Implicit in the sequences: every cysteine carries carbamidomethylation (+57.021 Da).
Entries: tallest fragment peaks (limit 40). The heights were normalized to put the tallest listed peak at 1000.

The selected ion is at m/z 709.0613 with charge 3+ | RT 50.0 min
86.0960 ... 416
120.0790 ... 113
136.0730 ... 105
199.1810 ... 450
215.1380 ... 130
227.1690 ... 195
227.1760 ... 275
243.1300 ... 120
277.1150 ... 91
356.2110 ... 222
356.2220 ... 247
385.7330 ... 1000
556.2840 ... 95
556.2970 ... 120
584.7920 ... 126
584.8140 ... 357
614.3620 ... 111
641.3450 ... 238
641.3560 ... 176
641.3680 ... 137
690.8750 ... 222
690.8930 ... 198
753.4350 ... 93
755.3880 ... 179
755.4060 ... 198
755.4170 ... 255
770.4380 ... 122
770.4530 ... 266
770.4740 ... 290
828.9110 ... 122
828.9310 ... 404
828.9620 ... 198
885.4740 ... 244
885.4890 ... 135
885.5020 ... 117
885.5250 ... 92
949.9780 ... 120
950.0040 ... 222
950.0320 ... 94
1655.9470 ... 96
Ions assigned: 86.0960 imm(L/I); 120.0790 imm(F); 199.1810 a2; 227.1760 b2; 356.2220 b3; 385.7330 y7^2; 556.2970 y10^2; 584.8140 y11^2; 641.3450 y12^2; 690.8750 y13^2; 753.4350 y7-17; 755.4060 y14^2; 770.4530 y7; 828.9310 y15^2; 885.4740 y16^2; 885.4890 y8; 950.0040 y17^2
Best candidate: LLELFEVIGPEDPRVTAAR, confident, 99%
Chemical formula: C96H157N25O29; Precursor error: +2.0 ppm; Backbone bonds with an ion: 10 of 18; Residues the ladder does not order: P10-E11, P13-R19

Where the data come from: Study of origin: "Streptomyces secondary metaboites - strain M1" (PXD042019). Species: Streptomyces globisporus. Recorded for this sample: strain: M1 (rhizosphere isolate); material: mycelium (intracellular proteins); time: 3 days; extract: tryptic/Lys-C peptides of TCA-precipitated protein. Digestion protease: trypsin. Data acquired on TripleTOF 5600.